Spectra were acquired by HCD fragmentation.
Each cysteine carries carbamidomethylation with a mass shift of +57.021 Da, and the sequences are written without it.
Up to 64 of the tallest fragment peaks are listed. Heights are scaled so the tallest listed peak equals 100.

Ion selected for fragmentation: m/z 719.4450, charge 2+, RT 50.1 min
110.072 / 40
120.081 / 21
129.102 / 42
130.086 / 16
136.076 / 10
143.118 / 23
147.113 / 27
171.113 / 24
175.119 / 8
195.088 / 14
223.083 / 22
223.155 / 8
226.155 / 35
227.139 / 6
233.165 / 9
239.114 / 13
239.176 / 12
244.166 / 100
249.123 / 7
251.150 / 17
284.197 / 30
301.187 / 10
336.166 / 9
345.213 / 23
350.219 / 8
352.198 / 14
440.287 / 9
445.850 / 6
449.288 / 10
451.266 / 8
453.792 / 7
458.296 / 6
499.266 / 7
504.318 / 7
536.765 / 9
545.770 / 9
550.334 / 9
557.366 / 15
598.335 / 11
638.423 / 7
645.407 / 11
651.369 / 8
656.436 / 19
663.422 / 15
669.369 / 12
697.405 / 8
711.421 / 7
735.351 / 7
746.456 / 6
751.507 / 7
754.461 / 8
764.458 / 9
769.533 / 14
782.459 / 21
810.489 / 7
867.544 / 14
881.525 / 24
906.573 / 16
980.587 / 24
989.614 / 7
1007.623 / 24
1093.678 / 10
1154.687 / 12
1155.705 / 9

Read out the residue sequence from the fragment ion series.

The neutral mass calculated from the precursor m/z 719.4450 and charge 2+ is 1436.875 Da.

y-ion ladder, read starting at the C-terminus, from H2O plus a proton (19.018):
y1 147.113: +128.095 = K
y2 244.166: +97.053 = P
y3 345.213: +101.047 = T
y4 458.296: +113.083 = L/I
y5 557.366: +99.070 = V
y6 656.436: +99.070 = V
y8 906.573: +250.137 = possibly H + L/I (order not shown)
y9 1007.623: +101.050 = T
y10 1154.687: +147.064 = F
MH+ exceeds the last y ion by 283.20, corresponding to an open gap

b series, reading in from the N-terminus, initial value a proton (1.007):
b2 171.113: +170.106 = possibly A + V, or G + L/I (order not shown)
b3 284.197: +113.084 = L/I
b? 669.369: +385.172 = an open gap
b? 782.459: +113.090 = L/I
b? 881.525: +99.066 = V
b? 980.587: +99.062 = V
b? 1093.678: +113.091 = L/I
What is left from the last b ion to MH+ less water: 326.19 = an open gap

From b 669.369, y 906.573 and the neutral mass: 137.05 = H

Reading, N- to C-terminus: (170.106 Da)LFTHLVVLTPK (unresolved stretches are given as masses). Mass does not tell L from I, so L stands for either.

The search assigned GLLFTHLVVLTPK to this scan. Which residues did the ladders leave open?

170.106: GL, 170.106 by calculation
Whole peptide: calculated 1436.876 Da, measured 1436.875.

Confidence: 99%
Ion assignments:
mz,ion
110.072,imm H
120.081,imm F
129.102,y1-H2O
130.086,y1-NH3
143.118,a2
147.113,y1
171.113,b2
223.155,internal-HL-CO
226.155,y2-H2O
227.139,y2-NH3
239.114,internal-TH
244.166,y2
249.123,internal-FT
251.150,internal-HL
284.197,b3
345.213,y3
350.219,internal-HLV
352.198,internal-THL
440.287,y4-H2O
449.288,internal-HLVV
451.266,internal-THLV
453.792,y8++
458.296,y4
499.266,internal-LFTH
504.318,y9++
557.366,y5
638.423,y6-H2O
651.369,b6-H2O
656.436,y6
669.369,b6
751.507,y7-H2O
754.461,a7
782.459,b7
881.525,b8
906.573,y8
980.587,b9
989.614,y9-H2O
1007.623,y9
1093.678,b10
1154.687,y10